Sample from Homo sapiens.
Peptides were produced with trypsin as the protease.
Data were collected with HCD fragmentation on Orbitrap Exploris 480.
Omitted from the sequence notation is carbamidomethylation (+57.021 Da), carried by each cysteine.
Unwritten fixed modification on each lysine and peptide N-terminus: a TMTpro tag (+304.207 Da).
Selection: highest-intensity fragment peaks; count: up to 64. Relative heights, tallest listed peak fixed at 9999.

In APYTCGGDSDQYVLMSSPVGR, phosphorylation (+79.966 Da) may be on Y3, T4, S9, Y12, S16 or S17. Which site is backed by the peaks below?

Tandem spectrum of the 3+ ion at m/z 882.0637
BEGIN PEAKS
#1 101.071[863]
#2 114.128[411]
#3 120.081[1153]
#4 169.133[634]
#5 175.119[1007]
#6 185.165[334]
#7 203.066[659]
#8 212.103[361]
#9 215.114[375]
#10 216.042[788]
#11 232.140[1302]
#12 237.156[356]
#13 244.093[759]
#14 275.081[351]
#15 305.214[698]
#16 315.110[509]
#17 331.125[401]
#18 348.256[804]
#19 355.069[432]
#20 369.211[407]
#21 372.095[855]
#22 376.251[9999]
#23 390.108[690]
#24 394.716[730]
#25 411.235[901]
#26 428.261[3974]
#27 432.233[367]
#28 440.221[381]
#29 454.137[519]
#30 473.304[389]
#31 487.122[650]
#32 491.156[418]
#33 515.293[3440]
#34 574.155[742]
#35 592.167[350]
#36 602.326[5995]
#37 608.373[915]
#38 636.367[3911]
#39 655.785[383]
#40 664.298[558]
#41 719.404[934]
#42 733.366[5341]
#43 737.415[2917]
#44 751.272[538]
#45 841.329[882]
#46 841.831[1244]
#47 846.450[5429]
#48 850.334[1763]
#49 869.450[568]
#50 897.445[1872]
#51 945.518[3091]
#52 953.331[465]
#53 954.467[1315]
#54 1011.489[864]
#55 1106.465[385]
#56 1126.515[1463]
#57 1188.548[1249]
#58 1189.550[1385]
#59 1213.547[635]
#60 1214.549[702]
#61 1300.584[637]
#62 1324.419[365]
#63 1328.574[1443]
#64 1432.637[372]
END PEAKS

ion(s): y10 at 1188.548, b9 at 1213.547 and b10 at 1328.574 | fits: Y12 | does not fit: S9. Ion evidence (y6 at 602.326, y7 at 733.366 and y8 at 846.450) fits Y12, not S16. Ion(s) y6 at 602.326, y7 at 733.366 and y8 at 846.450: match for Y12, no match for S17. The modification is located at Y12, i.e. APYTCGGDSDQY(ph)VLMSSPVGR.

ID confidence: almost certain, 99%
Interpreted peaks: 101.07: immonium Q, 175.12: y1, 203.07: int. DS, 215.11: y2-NH3, 216.04: immonium Y(ph), 232.14: y2, 244.09: int. DQ, 275.08: int. CGG, 305.21: whole tag, 331.13: int. SDQ, 348.26: a1, 372.10: int. QY(ph), 376.25: b1, 390.11: int. CGGD, 411.24: y4-NH3, 428.26: y4, 473.30: b2, 487.12: int. DQY(ph), 515.29: y5, 574.16: int. SDQY(ph), 602.33: y6, 608.37: a3, 636.37: b3, 719.40: b4-H2O, 733.37: y7, 737.42: b4, 846.45: y8, 869.45: a5, 897.45: b5, 945.52: y9, 954.47: b6, 1011.49: b7, 1126.52: b8, 1188.55: y10, 1189.55: y10 isotope, 1213.55: b9, 1214.55: b9 isotope, 1300.58: a10, 1328.57: b10